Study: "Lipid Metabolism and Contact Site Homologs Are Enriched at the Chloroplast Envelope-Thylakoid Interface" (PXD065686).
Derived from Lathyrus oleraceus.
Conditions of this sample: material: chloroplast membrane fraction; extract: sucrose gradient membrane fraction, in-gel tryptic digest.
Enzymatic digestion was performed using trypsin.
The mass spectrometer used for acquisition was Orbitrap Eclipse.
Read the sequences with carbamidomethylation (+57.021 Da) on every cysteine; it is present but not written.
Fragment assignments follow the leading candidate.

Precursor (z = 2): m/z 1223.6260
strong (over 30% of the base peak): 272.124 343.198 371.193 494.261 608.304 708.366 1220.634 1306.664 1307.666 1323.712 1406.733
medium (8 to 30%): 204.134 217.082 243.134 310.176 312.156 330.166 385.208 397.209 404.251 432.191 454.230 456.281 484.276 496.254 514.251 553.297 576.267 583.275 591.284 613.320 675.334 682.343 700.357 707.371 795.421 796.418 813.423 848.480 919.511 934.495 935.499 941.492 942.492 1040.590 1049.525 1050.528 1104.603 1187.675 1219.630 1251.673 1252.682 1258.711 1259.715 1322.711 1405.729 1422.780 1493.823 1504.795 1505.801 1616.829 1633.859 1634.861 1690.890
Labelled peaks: 204.134 y2, 404.251 y4, 1104.603 y11, 1251.673 y12, 1322.711 y13, 217.082 b2, 330.166 b3, 1187.675 y12-CH4SO, 1258.711 y13-CH4SO, 1050.528 y20-NH3 2+, 312.156 b3-H2O, 576.267 b5-H2O, 675.334 b6-H2O, 1252.682 y12 isotope, 1259.715 y13-CH4SO isotope, 1323.712 y13 isotope
Suggested sequence: SEIYTVNM[+15.9949]AVAFGQAAM[+15.9949]LLSLGK
Reliability: 90%
Calculated mass: 2445.2284 Da | Intensity explained: 22% | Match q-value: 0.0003 | Source protein: ATP-dependent Clp protease proteolytic subunit (KIW84_065795, A0A9D5AAQ2) | Precursor neutral mass: 2445.237 Da | Residues whose order the peaks leave open: S1-E2, Y4-V10, G13-L19, S20-L21, G22-K23